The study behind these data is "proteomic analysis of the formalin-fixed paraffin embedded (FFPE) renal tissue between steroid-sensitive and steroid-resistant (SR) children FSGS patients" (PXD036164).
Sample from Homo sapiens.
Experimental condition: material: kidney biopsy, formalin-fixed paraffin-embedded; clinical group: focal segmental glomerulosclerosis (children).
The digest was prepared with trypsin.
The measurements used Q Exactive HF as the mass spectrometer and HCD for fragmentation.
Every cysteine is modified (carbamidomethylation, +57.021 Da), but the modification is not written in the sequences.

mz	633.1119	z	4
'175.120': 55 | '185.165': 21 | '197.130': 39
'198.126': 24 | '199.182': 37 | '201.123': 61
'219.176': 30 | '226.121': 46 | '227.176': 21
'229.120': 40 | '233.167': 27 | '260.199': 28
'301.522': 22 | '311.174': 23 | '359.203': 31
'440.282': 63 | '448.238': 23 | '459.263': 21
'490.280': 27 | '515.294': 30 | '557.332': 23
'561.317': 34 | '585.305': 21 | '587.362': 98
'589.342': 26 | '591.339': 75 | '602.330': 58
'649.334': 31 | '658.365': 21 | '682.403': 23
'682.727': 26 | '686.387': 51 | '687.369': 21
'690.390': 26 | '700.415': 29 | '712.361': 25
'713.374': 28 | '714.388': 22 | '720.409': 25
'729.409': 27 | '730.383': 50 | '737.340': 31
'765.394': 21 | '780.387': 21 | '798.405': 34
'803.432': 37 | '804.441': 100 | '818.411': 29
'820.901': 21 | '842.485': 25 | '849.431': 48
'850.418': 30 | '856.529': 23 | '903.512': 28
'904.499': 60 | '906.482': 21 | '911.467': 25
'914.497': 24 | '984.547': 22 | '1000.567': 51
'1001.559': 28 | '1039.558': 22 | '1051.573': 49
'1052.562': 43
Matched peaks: y2 (260.20), y4 (490.28), y5 (591.34), y6 (690.39), y7 (804.44), y8 (903.51), y9 (1000.57), b2 (229.12), a2 (201.12)
Candidate: VETGVLKPGMVVTFAPVNVTTEVK(+14.02) - very low; alternatively VETGVLKPGMVVTFAPVNVTTE(+14.02)VK - very low